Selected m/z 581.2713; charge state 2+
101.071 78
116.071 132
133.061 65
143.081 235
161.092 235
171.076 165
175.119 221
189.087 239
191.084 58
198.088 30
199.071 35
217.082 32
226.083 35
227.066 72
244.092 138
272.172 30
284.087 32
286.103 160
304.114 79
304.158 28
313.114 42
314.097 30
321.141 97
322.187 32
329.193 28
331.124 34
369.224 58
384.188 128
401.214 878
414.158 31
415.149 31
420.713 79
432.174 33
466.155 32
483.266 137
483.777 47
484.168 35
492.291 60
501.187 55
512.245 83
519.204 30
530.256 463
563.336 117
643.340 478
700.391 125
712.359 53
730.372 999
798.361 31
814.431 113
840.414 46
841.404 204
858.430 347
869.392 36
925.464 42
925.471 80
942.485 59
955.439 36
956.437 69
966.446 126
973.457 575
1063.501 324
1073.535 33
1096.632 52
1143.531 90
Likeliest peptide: STDQSLEPER
Confidence: 99%
Formula: C46H76N14O21; Precursor mass error: -2.5 ppm; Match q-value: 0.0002
Matched peaks:
101.071 78 immonium Q
116.071 132 n/a
133.061 65 n/a
143.081 235 n/a
161.092 235 a2+
171.076 165 b2-H2O+
175.119 221 y1+
189.087 239 b2+
191.084 58 n/a
198.088 30 n/a
199.071 35 int. TD-H2O
217.082 32 int. TD
226.083 35 n/a
227.066 72 n/a
244.092 138 int. DQ
272.172 30 n/a
284.087 32 n/a
286.103 160 b3-H2O+
304.114 79 b3+
304.158 28 y2+
313.114 42 int. DQS-H2O
314.097 30 n/a
321.141 97 n/a
322.187 32 n/a
329.193 28 n/a
331.124 34 int. DQS
369.224 58 n/a
384.188 128 y3-NH3+
401.214 878 y3+
414.158 31 b4-H2O+
415.149 31 b4-NH3+
420.713 79 y7-H2O++
432.174 33 b4+
466.155 32 n/a
483.266 137 n/a
483.777 47 n/a
484.168 35 n/a
492.291 60 n/a
501.187 55 n/a
512.245 83 y4-H2O+
519.204 30 b5+
530.256 463 y4+
563.336 117 n/a
643.340 478 y5+
700.391 125 n/a
712.359 53 y6-H2O+
730.372 999 y6+
798.361 31 n/a
814.431 113 n/a
840.414 46 y7-H2O+
841.404 204 y7-NH3+
858.430 347 y7+
869.392 36 n/a
925.464 42 n/a
925.471 80 n/a
942.485 59 n/a
955.439 36 y8-H2O+
956.437 69 y8-NH3+
966.446 126 n/a
973.457 575 y8+
1063.501 324 n/a
1073.535 33 n/a
1096.632 52 n/a
1143.531 90 n/a

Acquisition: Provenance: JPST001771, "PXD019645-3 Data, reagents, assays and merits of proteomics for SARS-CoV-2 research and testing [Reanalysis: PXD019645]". Experimental condition: material: cells. Proteolysis: trypsin. Data acquired on Orbitrap Fusion Lumos.